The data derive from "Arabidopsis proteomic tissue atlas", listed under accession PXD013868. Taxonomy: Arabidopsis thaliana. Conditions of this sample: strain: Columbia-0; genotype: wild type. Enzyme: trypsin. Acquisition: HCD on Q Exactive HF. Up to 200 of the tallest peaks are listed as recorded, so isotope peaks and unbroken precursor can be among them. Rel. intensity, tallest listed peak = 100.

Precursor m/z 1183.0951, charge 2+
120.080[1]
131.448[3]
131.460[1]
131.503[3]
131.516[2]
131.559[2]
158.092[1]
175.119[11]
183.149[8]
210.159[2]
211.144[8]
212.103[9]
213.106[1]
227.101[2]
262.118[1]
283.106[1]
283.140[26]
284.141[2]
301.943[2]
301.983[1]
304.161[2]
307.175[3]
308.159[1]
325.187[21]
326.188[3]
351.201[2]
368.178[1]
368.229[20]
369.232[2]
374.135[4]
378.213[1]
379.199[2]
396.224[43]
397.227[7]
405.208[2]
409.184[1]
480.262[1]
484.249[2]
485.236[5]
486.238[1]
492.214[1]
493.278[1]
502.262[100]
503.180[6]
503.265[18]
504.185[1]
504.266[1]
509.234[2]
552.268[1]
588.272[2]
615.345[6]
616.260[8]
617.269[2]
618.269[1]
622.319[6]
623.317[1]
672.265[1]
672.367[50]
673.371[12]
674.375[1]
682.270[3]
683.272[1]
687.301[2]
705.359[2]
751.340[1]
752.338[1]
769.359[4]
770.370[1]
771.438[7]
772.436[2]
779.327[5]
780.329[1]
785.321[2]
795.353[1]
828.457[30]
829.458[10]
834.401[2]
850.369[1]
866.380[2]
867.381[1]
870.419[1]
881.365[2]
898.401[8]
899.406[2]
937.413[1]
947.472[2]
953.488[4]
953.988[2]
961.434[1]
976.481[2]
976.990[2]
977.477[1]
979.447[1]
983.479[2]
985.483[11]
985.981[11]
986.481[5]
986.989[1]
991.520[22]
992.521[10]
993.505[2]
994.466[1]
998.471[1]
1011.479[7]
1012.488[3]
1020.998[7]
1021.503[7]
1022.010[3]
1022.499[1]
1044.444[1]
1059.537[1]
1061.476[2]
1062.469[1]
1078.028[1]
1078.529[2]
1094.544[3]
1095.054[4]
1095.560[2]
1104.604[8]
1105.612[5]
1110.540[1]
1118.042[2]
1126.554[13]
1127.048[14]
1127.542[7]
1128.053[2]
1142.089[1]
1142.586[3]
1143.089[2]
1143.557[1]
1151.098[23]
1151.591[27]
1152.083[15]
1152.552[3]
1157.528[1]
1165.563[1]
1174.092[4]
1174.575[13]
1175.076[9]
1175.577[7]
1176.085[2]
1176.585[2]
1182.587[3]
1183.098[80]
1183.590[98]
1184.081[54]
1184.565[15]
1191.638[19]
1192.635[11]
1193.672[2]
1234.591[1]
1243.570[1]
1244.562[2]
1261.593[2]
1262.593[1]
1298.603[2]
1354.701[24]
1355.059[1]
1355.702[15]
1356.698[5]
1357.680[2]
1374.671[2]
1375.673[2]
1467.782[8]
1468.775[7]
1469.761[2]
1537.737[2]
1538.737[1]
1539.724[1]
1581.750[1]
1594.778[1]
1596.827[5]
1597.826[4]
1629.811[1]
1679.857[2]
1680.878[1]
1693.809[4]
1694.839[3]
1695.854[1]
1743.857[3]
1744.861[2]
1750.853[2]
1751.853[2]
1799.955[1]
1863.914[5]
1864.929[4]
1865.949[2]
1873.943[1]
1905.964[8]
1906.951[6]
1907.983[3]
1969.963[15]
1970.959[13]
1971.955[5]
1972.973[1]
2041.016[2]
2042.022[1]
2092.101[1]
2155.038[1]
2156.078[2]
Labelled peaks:
175.119  y1 +R
304.161  y2 +E
405.208  y3 +T
502.262  y4 +P
615.345  y5 +I
672.367  y6 +G
771.438  y7 +V
828.457  y8 +G
991.520  y9 +Y
1104.604  y10 +L
1191.638  y11 +S
1354.701  y12 +Y
1467.782  y13 +I
1596.827  y14 +E
1743.857  y15 +M[Oxidation]
1969.963  y17 +PE
985.483  y17++
1020.998  y18++ +A
2155.038  y19 +N
1078.028  y19++
1126.554  y20++ +P
211.144  b2 +LP
325.187  b3 +N
396.224  b4 +A
493.278  b5 +P
622.319  b6 +E
769.359  b7 +M[Oxidation]
898.401  b8 +E
1011.479  b9 +I
1374.671  b12 +YSL
1537.737  b13 +Y
1693.809  b15 +GV
1750.853  b16 +G
1863.914  b17 +I
158.092  y1-NH3
484.249  y4-H2O
485.236  y4-NH3
1679.857  y15-CH4SO
1905.964  y17-CH4SO
953.488  y17-CH4SO++
976.481  y17-H2O++
1094.544  y20-CH4SO++
1118.042  y20-NH3++
307.175  b3-H2O
308.159  b3-NH3
378.213  b4-H2O
379.199  b4-NH3
705.359  b7-CH4SO
751.340  b7-H2O
834.401  b8-CH4SO
881.365  b8-NH3
1110.540  b10-CH4SO
1157.528  b10-NH3
1243.570  b11-H2O
1244.562  b11-NH3
1629.811  b15-CH4SO
183.149  a2
368.229  a4
1151.098  parent-CH4SO++
1174.092  parent-H2O++
1174.575  parent-NH3++
1183.098  parent++
212.103  int PN
227.101  int PE
283.140  int PNA
503.180  int PEM[Oxidation]E
509.234  int PNAPE
779.327  int PEM[Oxidation]EIY
213.106  int PN isotope
284.141  int PNA isotope
326.188  b3 isotope
369.232  a4 isotope
397.227  b4 isotope
486.238  y4-NH3 isotope
503.265  y4 isotope
504.185  int PEM[Oxidation]E isotope
504.266  y4 2nd isotope
623.317  b6 isotope
673.371  y6 isotope
674.375  y6 2nd isotope
772.436  y7 isotope
780.329  int PEM[Oxidation]EIY isotope
829.458  y8 isotope
899.406  b8 isotope
953.988  y17-CH4SO++ isotope
976.990  y17-H2O++ isotope
985.981  y17++ isotope
986.481  y17++ 2nd isotope
986.989  y17++ 3rd isotope
992.521  y9 isotope
1012.488  b9 isotope
1021.503  y18++ isotope
1022.010  y18++ 2nd isotope
1078.529  y19++ isotope
1095.054  y20-CH4SO++ isotope
1095.560  y20-CH4SO++ 2nd isotope
1105.612  y10 isotope
1127.048  y20++ isotope
1127.542  y20++ 2nd isotope
1128.053  y20++ 3rd isotope
1151.591  parent-CH4SO++ isotope
1152.083  parent-CH4SO++ 2nd isotope
1175.076  parent-NH3++ isotope
1175.577  parent-NH3++ 2nd isotope
1176.085  parent-NH3++ 3rd isotope
1183.590  parent++ isotope
1192.635  y11 isotope
1355.702  y12 isotope
1356.698  y12 2nd isotope
1375.673  b12 isotope
1468.775  y13 isotope
1538.737  b13 isotope
1597.826  y14 isotope
1744.861  y15 isotope
1751.853  b16 isotope
1864.929  b17 isotope
1970.959  y17 isotope
1971.955  y17 2nd isotope
1972.973  y17 3rd isotope
Proposed sequence: LPNAPEM[Oxidation]EIYSLYGVGIPTER
Confidence in the match: 0.99
Alternatives: none found
Modifications: oxidation on M7; Molecular formula: C106H165N25O34S; Precursor mass error: +3.6 ppm; Backbone bonds with an ion: 20 of 20; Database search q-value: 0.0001; Residues the ladder does not order: none